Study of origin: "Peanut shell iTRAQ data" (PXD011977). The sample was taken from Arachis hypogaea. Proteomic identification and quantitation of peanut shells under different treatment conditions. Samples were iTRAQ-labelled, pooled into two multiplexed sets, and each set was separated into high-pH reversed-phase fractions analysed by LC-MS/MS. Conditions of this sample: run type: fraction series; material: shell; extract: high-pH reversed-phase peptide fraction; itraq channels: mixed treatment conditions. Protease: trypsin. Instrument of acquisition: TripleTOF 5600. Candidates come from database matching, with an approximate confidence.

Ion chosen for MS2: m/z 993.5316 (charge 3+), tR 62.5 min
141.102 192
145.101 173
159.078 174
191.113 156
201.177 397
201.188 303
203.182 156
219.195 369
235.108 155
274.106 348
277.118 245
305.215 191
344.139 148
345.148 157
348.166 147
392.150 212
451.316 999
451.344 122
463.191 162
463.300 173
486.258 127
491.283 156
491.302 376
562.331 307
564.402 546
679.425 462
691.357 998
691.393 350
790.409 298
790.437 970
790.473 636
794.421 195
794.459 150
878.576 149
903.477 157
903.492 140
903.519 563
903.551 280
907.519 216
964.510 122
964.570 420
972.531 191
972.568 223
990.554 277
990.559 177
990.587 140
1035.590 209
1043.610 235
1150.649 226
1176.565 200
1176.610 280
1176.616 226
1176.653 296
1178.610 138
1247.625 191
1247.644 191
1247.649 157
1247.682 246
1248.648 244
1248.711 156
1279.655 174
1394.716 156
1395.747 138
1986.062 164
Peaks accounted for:
- y1, 451.32
- y2, 564.40
- y3, 679.43
- y4, 794.46
- y6, 964.57
- y7, 1035.59
- y9, 1279.66
- b1, 491.28
- b2, 562.33
- b4, 790.44
- b5, 903.52
- b6, 990.55
- b8, 1176.62
- b9, 1247.65
- b10, 1394.72
- b6-H2O, 972.53
- a1, 463.30
Peptide call: [iTRAQ8plex]-WAEVLSADAFSAFEDAGLDDIK[iTRAQ8plex] - 99%
PTMs: an iTRAQ 8-plex tag on the N-terminus and an iTRAQ 8-plex tag on K22
Chemical formula: C121[13C]14H204N30[15N]2O43
Precursor error: +18.8 ppm
Share of listed intensity explained: 36%
Bond coverage: 15 of 21
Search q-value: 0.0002
Stretches of unproven order: E3-V4, A7-D8, S11-F13, E14-D15, G17-L18